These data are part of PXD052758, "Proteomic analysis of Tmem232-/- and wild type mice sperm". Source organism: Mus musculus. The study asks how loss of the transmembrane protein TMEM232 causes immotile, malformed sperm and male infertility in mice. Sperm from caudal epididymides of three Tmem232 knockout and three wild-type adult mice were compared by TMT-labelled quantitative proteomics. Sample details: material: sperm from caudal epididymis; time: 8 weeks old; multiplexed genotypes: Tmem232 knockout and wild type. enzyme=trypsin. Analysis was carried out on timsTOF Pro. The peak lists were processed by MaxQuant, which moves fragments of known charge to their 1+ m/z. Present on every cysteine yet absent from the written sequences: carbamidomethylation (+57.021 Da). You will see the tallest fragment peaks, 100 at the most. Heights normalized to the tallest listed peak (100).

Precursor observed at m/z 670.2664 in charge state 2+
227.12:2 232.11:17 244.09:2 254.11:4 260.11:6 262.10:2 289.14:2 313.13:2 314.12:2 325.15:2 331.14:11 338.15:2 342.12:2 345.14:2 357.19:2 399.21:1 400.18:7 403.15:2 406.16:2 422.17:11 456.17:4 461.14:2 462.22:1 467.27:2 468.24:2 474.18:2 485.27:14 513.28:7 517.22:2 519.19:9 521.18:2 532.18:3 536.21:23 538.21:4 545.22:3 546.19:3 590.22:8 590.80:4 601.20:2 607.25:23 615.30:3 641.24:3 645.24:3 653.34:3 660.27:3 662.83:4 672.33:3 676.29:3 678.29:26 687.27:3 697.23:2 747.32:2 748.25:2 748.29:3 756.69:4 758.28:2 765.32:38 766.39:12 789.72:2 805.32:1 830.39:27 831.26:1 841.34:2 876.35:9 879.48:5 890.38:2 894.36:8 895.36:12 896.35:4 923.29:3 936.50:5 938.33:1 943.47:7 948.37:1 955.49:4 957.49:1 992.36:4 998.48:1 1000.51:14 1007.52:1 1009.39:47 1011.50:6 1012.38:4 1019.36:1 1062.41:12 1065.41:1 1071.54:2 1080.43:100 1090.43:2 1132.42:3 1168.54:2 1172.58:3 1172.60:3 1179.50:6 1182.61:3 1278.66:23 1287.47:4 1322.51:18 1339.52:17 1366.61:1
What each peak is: 422.17 (y3); 536.21 (y4); 607.25 (y5); 678.29 (y6); 765.32 (y7); 894.36 (y8); 1009.39 (y9); 1080.43 (y10); 1179.50 (y11); 260.11 (b2); 331.14 (b3); 519.19 (y4-NH3); 590.22 (y5-NH3); 660.27 (y6-H2O); 747.32 (y7-H2O); 748.29 (y7-NH3); 876.35 (y8-H2O); 992.36 (y9-NH3); 1062.41 (y10-H2O); 313.13 (b3-H2O); 232.11 (a2); 1339.52 (p); 403.15 (internal ADES)
Peptide: CVADESAANCDK
Estimated probability: 99%
Modified residues: only the fixed ones
Molecular formula: C50H82N16O23S2
Mass error: +0.2 ppm
Share of listed intensity explained: 56%
Bond coverage: 9 of 11
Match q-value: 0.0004
Species: Mus musculus
Precursor neutral mass: 1338.518 Da
Specificity: one end was not made by the enzyme
Stretches of unproven order: C10-K12